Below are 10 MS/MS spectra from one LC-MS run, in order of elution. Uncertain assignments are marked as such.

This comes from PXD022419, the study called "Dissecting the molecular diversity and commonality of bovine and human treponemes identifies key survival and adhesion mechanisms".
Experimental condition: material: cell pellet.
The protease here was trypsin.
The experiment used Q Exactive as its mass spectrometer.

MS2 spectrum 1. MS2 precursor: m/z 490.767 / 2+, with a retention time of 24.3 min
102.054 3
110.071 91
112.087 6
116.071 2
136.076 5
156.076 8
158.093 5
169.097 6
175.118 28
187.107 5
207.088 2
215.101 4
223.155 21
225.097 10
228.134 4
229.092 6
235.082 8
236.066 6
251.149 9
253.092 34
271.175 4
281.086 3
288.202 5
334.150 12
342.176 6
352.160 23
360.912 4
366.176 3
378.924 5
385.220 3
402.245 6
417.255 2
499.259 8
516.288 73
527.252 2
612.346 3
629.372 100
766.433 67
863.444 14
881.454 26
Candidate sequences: {"VDHINNLR": "99%"}
Assignments: 110.071 imm H, 112.087 imm R-NH3, 158.093 y1-NH3+, 175.118 y1+, 187.107 a2+, 215.101 b2+, 223.155 int HI-CO, 225.097 int DH-CO, 228.134 int IN, 229.092 int NN, 251.149 int HI, 253.092 int DH, 271.175 y2-NH3+, 288.202 y2+, 334.150 b3-H2O+, 342.176 int INN, 352.160 b3+, 366.176 int DHI, 385.220 y3-NH3+, 402.245 y3+, 499.259 y4-NH3+, 516.288 y4+, 612.346 y5-NH3+, 629.372 y5+, 766.433 y6+, 863.444 y7-H2O+, 881.454 y7+

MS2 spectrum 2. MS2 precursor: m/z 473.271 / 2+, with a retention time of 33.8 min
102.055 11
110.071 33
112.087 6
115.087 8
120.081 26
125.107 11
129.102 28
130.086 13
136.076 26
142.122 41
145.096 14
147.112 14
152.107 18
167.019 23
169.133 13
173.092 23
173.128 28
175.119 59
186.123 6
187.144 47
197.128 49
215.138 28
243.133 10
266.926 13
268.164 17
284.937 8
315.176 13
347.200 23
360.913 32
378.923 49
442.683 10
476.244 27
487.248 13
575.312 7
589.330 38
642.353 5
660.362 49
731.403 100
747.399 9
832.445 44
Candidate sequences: {"LTAALETAR": "99%"}
Assignments: 102.055 imm E, 112.087 imm R-NH3, 145.096 int TA-CO, 173.092 int TA, 175.119 y1+, 187.144 a2+, 197.128 b2-H2O+, 215.138 b2+, 243.133 int LE, 268.164 b3-H2O+, 347.200 y3+, 476.244 y4+, 589.330 y5+, 642.353 y6-H2O+, 660.362 y6+, 731.403 y7+, 832.445 y8+

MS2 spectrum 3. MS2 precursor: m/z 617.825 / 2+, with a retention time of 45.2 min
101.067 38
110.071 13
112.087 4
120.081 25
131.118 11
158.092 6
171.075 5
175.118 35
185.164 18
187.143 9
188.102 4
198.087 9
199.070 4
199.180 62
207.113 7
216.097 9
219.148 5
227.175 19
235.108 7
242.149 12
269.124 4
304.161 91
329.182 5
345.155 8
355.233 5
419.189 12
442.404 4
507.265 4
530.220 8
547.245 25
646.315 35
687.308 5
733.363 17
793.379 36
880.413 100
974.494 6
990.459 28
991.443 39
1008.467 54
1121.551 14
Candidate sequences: {"ILQSFVQDER": "99%"}
Assignments: 112.087 imm R-NH3, 120.081 imm F, 158.092 y1-NH3+, 175.118 y1+, 188.102 int QS-CO, 198.087 int QS-H2O, 199.180 a2+, 207.113 int SF-CO, 216.097 int QS, 227.175 b2+, 235.108 int SF, 242.149 int LQ, 304.161 y2+, 329.182 int LQS, 355.233 b3+, 419.189 y3+, 530.220 y4-NH3+, 547.245 y4+, 646.315 y5+, 793.379 y6+, 880.413 y7+, 990.459 y8-H2O+, 991.443 y8-NH3+, 1008.467 y8+, 1121.551 y9+

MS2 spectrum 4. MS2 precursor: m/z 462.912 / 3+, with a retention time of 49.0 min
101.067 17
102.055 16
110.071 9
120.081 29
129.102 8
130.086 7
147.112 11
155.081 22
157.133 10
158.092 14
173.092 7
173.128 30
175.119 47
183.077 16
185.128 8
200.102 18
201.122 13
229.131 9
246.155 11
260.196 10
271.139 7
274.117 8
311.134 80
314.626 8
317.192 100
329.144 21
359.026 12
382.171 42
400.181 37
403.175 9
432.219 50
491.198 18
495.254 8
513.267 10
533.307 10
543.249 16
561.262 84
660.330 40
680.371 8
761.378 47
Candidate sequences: {"EAQAIITVEDAAR": "99%"}
Assignments: 102.055 a1+, 157.133 int AI-CO, 158.092 y1-NH3+, 173.092 a2+, 173.128 int TV-CO, 175.119 y1+, 183.077 b2-H2O+, 185.128 int AI, 200.102 int AQ, 201.122 int TV, 229.131 y2-NH3+, 246.155 y2+, 271.139 int AQA, 311.134 b3-H2O+, 317.192 y3+, 329.144 b3+, 382.171 b4-H2O+, 400.181 b4+, 432.219 y4+, 495.254 b5-H2O+, 513.267 b5+, 543.249 y5-H2O+, 561.262 y5+, 660.330 y6+, 761.378 y7+

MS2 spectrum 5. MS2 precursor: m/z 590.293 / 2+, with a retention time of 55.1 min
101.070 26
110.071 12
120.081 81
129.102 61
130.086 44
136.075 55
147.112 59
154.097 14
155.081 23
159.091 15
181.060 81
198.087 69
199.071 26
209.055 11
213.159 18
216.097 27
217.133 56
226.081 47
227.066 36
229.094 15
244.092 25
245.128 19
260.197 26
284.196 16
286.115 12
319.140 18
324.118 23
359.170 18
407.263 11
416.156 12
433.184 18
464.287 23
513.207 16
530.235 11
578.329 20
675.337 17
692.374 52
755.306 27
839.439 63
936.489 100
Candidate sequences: {"QDPFNNGFLK": "99%"}
Assignments: 101.070 a1+, 120.081 imm F, 129.102 y1-H2O+, 130.086 y1-NH3+, 147.112 y1+, 216.097 a2+, 217.133 int PF-CO, 226.081 b2-H2O+, 227.066 b2-NH3+, 229.094 int NN, 244.092 b2+, 245.128 int PF, 260.197 y2+, 286.115 int NNG, 319.140 int NGF, 324.118 b3-NH3+, 359.170 int PFN, 407.263 y3+, 433.184 int FNNG, 464.287 y4+, 530.235 int PFNNG, 578.329 y5+, 675.337 y6-NH3+, 692.374 y6+, 755.306 b7-H2O+, 839.439 y7+, 936.489 y8+

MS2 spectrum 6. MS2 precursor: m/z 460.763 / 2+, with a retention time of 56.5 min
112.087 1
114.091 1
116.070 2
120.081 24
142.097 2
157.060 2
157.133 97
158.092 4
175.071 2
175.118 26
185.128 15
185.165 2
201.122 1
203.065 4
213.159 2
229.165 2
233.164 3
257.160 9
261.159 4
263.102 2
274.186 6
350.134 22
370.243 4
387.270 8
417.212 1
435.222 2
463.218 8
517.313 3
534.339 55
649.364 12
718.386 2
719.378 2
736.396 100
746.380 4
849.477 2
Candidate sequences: {"AISDFLVR": "99%"}
Assignments: 112.087 imm R-NH3, 120.081 imm F, 157.133 a2+, 158.092 y1-NH3+, 175.071 int SD-CO, 175.118 y1+, 185.128 b2+, 185.165 int LV-CO, 201.122 int IS, 203.065 int SD, 213.159 int LV, 233.164 int FL-CO, 257.160 y2-NH3+, 261.159 int FL, 263.102 int DF, 274.186 y2+, 350.134 int SDF, 370.243 y3-NH3+, 387.270 y3+, 463.218 int ISDF, 517.313 y4-NH3+, 534.339 y4+, 649.364 y5+, 718.386 y6-H2O+, 736.396 y6+, 849.477 y7+

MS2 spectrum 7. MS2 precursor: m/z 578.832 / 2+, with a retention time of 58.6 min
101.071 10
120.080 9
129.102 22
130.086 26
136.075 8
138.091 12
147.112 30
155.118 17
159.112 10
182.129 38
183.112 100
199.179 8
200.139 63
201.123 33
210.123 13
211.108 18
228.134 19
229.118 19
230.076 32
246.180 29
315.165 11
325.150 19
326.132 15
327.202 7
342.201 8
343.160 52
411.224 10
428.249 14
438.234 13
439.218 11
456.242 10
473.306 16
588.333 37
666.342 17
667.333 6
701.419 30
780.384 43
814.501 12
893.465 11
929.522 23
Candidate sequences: {"QVDLIDNIVK": "99%"}
Assignments: 101.071 a1+, 129.102 y1-H2O+, 130.086 y1-NH3+, 147.112 y1+, 200.139 a2+, 201.123 int DL-CO, 210.123 b2-H2O+, 211.108 b2-NH3+, 228.134 b2+, 229.118 int DL, 230.076 int DN, 246.180 y2+, 315.165 a3+, 325.150 b3-H2O+, 326.132 b3-NH3+, 327.202 int NIV, 342.201 int DLI, 343.160 b3+, 428.249 a4+, 438.234 b4-H2O+, 439.218 b4-NH3+, 456.242 b4+, 473.306 y4+, 588.333 y5+, 666.342 b6-H2O+, 667.333 b6-NH3+, 701.419 y6+, 780.384 b7-H2O+, 814.501 y7+, 893.465 b8-H2O+, 929.522 y8+

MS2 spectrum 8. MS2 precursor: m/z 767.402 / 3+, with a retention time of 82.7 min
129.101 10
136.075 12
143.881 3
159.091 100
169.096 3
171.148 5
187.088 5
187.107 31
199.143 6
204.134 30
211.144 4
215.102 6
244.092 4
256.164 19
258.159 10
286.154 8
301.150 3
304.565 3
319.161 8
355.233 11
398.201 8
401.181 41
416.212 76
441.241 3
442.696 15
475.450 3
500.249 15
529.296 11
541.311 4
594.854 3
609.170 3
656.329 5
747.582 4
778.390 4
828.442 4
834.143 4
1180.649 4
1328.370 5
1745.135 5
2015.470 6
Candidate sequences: {"DVWVVGVVVNQYNEGLLPDGK": "90%"}
Assignments: 129.101 y1-H2O+, 136.075 imm Y, 159.091 imm W, 171.148 int VV-CO, 187.107 a2+, 199.143 int VV, 204.134 y2+, 211.144 int LP, 215.102 b2+, 244.092 int NE, 256.164 int VVG, 258.159 int VW-CO, 286.154 int VW, 301.150 y3-H2O+, 319.161 y3+, 355.233 int VVGV, 398.201 y4-H2O+, 401.181 b3+, 416.212 y4+, 441.241 int VVNQ, 500.249 b4+, 529.296 y5+, 828.442 y8+

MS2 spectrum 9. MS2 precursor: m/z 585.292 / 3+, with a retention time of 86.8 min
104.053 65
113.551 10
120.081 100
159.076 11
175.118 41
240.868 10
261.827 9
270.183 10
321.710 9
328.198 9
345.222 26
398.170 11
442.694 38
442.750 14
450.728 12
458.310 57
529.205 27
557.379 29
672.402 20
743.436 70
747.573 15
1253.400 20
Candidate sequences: {"ETANMVSFMADVIGIR": "90%"}
Assignments: 104.053 imm M, 120.081 imm F, 175.118 y1+, 270.183 int VIG, 328.198 y3-NH3+, 345.222 y3+, 398.170 b4-H2O+, 458.310 y4+, 529.205 b5-H2O+, 557.379 y5+, 672.402 y6+, 743.436 y7+

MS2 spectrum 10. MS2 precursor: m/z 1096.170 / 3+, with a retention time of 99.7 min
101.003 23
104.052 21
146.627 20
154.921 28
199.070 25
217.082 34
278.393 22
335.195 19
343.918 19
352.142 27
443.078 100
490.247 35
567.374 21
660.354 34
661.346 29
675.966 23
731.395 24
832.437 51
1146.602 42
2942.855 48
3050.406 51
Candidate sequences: {"EMESVGSDLESNMMSVSEVVSNITAGIDDLK": "60%"}
Assignments: 104.052 imm M, 490.247 y4+, 660.354 y6+, 731.395 y7+, 832.437 y8+, 1146.602 y11+